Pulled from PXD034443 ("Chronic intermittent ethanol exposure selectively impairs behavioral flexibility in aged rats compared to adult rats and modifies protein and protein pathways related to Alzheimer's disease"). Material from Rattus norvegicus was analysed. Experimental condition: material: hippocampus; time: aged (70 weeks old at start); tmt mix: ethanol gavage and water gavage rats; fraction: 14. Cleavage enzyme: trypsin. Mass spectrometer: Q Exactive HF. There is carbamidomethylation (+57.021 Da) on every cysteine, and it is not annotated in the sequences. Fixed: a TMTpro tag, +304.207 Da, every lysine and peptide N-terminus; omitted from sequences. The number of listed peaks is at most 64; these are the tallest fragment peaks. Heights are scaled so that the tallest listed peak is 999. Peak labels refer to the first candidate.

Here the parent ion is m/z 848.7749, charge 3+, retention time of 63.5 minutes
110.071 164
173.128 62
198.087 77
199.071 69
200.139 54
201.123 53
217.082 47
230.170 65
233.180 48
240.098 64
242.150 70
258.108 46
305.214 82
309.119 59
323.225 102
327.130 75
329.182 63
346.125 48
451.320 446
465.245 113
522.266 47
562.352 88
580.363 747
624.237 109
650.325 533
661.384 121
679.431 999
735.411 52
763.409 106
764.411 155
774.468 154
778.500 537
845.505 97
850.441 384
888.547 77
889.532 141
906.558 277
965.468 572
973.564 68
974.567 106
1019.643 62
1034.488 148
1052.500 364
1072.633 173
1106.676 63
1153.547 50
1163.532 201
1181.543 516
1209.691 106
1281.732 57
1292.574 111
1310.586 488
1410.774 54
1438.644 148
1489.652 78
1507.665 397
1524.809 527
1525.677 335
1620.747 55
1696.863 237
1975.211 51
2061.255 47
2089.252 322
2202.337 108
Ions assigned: 173.128: internal LS-CO, 199.071: internal SE-H2O, 201.123: internal LS, 217.082: internal SE, 240.098: internal EQ-H2O, 242.150: internal QL, 258.108: internal EQ, 305.214: intact tag, 329.182: internal QLS, 346.125: internal SEE, 451.320: y1, 465.245: b1, 522.266: b2, 562.352: y2-H2O, 580.363: y2, 650.325: b3, 679.431: y3, 735.411: a4, 763.409: b4, 778.500: y4, 850.441: b5, 888.547: y5-H2O, 889.532: y5-NH3, 906.558: y5, 965.468: b6, 1019.643: y6, 1034.488: b7-H2O, 1052.500: b7, 1106.676: y7, 1153.547: a8, 1163.532: b8-H2O, 1181.543: b8, 1292.574: b9-H2O, 1310.586: b9, 1438.644: b10, 1507.665: b11-H2O, 1525.677: b11, 1620.747: b12-H2O
Suggested sequence: CGQLSDSEEQSLQVVEK, probability 99%
PTMs: only the fixed ones | Molecular formula: C94[13C]14H180N24[15N]4O39S | Monoisotopic mass: 2543.3034 Da | Precursor mass error: -0.2 ppm | Intensity explained: 73% | Source protein: cGMP-dependent 3',5'-cyclic phosphodiesterase (Pde2a, Q01062) | Residues: 157-173 | Organism: Rattus norvegicus | Peptide ends: one end was not made by the enzyme